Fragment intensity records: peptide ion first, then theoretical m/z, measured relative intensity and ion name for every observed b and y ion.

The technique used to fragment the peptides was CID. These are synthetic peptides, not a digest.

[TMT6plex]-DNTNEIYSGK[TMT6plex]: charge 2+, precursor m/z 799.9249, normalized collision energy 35
345.197 29 b1
376.276 13 y1
433.297 29 y2
459.240 15 b2
520.329 58 y3
560.288 15 b3
674.331 32 b4
683.393 100 y4
803.373 36 b5
916.457 64 b6
925.519 25 y6
1039.562 29 y7
1079.521 42 b7
1140.610 18 y8
1166.553 17 b8
1223.574 10 b9
1254.653 43 y9

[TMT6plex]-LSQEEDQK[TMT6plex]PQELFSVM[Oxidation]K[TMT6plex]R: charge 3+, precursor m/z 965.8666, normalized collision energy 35
687.387 12 b4
708.890 38 b8^2
885.967 25 b11^2
931.457 100 b6
942.509 38 b12^2
983.071 50 y12^2
1361.240 12 b17^2
1416.773 12 b8
1479.819 12 y10

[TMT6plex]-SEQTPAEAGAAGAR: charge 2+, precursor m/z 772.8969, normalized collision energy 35
303.178 3 y3
317.202 13 b1
374.215 5 y4
445.252 6 y5
446.245 34 b2
502.273 9 y6
573.310 64 y7
574.303 48 b3
614.799 5 y13^2
675.351 66 b4
702.353 8 y8
843.441 13 b6
870.443 100 y10
971.490 35 y11
972.484 68 b7
1043.521 17 b8
1099.549 32 y12
1100.542 20 b9
1171.579 15 b10
1228.592 14 y13
1242.616 12 b11
1299.638 5 b12
1370.675 16 b13

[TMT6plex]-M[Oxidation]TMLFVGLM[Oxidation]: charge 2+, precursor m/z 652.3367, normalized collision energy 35
279.137 8 y2
336.159 48 y3
435.227 42 y4
582.296 8 y5
609.294 4 b3
695.380 2 y6
722.378 10 b4
869.446 43 b5
968.515 100 b6
1025.536 27 b7
1138.620 50 b8

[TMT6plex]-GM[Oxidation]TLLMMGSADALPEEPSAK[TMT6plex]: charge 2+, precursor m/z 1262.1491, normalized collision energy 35
376.276 5 y1
447.313 2 y2
535.275 2 b3
631.398 44 y4
648.359 5 b4
760.440 10 y5
761.443 10 b5
889.483 3 y6
892.483 12 b6
938.473 2 y16^2
986.536 100 y7
1023.524 12 b7
1080.545 5 b8
1099.620 17 y8
1167.577 7 b9
1170.657 39 y9
1238.615 8 b10
1285.684 7 y10
1353.641 24 b11
1356.721 7 y11
1424.678 15 b12
1443.753 5 y12
1500.774 15 y13
1537.763 41 b13
1631.815 12 y14
1762.855 8 y15
1763.858 7 b15
1875.939 3 y16
1892.901 8 b16

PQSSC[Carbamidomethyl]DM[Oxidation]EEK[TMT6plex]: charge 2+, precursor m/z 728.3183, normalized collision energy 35
226.119 23 b2
313.151 15 b3
376.276 48 y1
400.183 5 b4
448.715 2 y5^2
505.318 41 y2
528.731 5 y6^2
560.213 8 b5
572.247 8 y7^2
615.763 13 y8^2
634.361 30 y3
675.240 100 b6
679.792 37 y9^2
781.396 66 y4
822.276 8 b7
896.423 25 y5
951.318 9 b8
1056.454 13 y6
1080.361 19 b9
1143.486 24 y7
1230.518 75 y8

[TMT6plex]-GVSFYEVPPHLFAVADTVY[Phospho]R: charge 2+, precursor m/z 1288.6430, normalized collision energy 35
386.260 1 b2
418.149 1 y2
473.292 3 b3
517.217 1 y3
618.265 16 y4
620.361 7 b4
671.853 1 b10^2
728.395 1 b11^2
733.292 3 y5
734.853 3 y12^2
783.424 11 b5
801.930 4 b12^2
804.329 6 y6
832.913 2 y14^2
837.448 1 b13^2
886.982 2 b14^2
897.435 1 y15^2
903.397 3 y7
912.466 63 b6
922.501 3 b15^2
974.434 7 y8
978.966 1 y16^2
980.014 3 b16^2
1011.535 100 b7
1030.538 2 b17^2
1052.501 3 y17^2
1080.072 3 b18^2
1096.017 2 y18^2
1108.588 3 b8
1121.503 8 y9
1145.551 2 y19^2
1201.587 3 b19^2
1205.640 5 b9
1234.587 37 y10
1342.699 6 b10
1371.646 18 y11
1455.783 6 b11
1468.698 25 y12
1565.751 60 y13
1602.852 5 b12
1664.820 8 y14
1673.889 4 b13
1772.957 7 b14
1793.862 1 y15
1843.994 3 b15
1956.926 2 y16
1959.021 12 b16

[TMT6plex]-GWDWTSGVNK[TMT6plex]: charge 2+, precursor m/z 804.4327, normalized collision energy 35
287.192 4 b1
376.276 7 y1
473.271 9 b2
490.319 15 y2
588.298 100 b3
589.387 19 y3
646.409 11 y4
733.441 17 y5
774.377 12 b4
834.488 15 y6
875.425 8 b5
962.457 6 b6
1019.478 8 b7
1020.568 78 y7
1118.547 11 b8
1135.594 10 y8
1232.590 6 b9
1321.674 3 y9

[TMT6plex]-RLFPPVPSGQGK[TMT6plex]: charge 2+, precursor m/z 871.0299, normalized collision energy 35
376.276 9 y1
386.271 12 b1
433.297 8 y2
499.355 7 b2
548.322 7 y9^2
561.356 3 y3
618.377 29 y4
646.424 44 b3
654.885 2 b10^2
683.396 3 b11^2
705.409 4 y5
743.477 4 b4
802.462 94 y6
840.529 6 b5
901.530 4 y7
939.598 47 b6
998.583 11 y8
1036.651 1 b7
1095.636 100 y9
1123.682 4 b8
1180.704 3 b9
1242.704 12 y10
1308.763 6 b10
1355.788 10 y11
1365.784 4 b11

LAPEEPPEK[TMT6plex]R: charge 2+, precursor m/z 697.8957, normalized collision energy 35
428.266 42 y5^2
492.787 8 y6^2
532.377 8 y2
540.266 2 b5
557.309 1 y7^2
605.835 100 y8^2
610.840 2 b9^2
637.319 3 b6
641.354 6 y9^2
661.419 12 y3
758.472 3 y4
855.525 16 y5
863.415 2 b8
984.568 1 y6
1210.663 3 y8
1220.672 3 b9

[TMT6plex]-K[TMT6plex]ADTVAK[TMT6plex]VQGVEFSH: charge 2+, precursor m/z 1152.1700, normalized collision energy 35
390.177 1 y3
519.220 3 y4
587.428 14 b1
618.288 1 y5
630.351 2 y9^2
658.465 6 b2
665.869 2 y10^2
675.310 14 y6
701.455 13 b7^2
750.990 17 b8^2
765.927 2 y12^2
773.492 66 b3
815.019 9 b9^2
843.529 19 b10^2
874.540 7 b4
893.064 27 b11^2
902.437 6 y8
957.585 100 b12^2
973.608 12 b5
1031.119 63 b13^2
1044.645 10 b6
1074.635 67 b14^2
1259.695 9 y9
1330.732 9 y10
1401.903 11 b7
1429.800 4 y11
1500.972 16 b8
1530.848 37 y12
1629.030 15 b9
1645.875 6 y13
1686.052 2 b10
1716.912 6 y14
1785.120 7 b11
1914.163 2 b12